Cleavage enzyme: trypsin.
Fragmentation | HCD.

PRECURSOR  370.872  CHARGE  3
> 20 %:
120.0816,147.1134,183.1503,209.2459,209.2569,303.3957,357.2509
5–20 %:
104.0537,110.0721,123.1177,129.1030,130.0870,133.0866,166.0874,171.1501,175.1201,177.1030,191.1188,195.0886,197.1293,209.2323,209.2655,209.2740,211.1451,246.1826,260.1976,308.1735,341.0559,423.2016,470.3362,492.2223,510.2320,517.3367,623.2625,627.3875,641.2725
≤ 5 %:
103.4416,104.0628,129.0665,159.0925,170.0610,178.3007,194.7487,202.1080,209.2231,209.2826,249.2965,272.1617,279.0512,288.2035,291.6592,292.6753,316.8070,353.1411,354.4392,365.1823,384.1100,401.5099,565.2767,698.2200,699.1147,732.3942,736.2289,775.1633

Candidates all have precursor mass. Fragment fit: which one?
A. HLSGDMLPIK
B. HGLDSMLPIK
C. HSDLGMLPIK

B, namely HGLDSMLPIK. b and y ions with a match: 6 for A, 9 for B and 6 for C.

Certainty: 0.99
Explained peaks: 104.0537 [immonium M], 110.0721 [immonium H], 129.1030 [y_1-H2O], 130.0870 [y_1-NH3], 147.1134 [y_1], 195.0886 [b_2], 260.1976 [y_2], 292.6753 [y_5-NH3^2], 308.1735 [b_3], 357.2509 [y_3], 423.2016 [b_4], 470.3362 [y_4], 492.2223 [b_5-H2O], 510.2320 [b_5], 623.2625 [b_6-H2O], 641.2725 [b_6]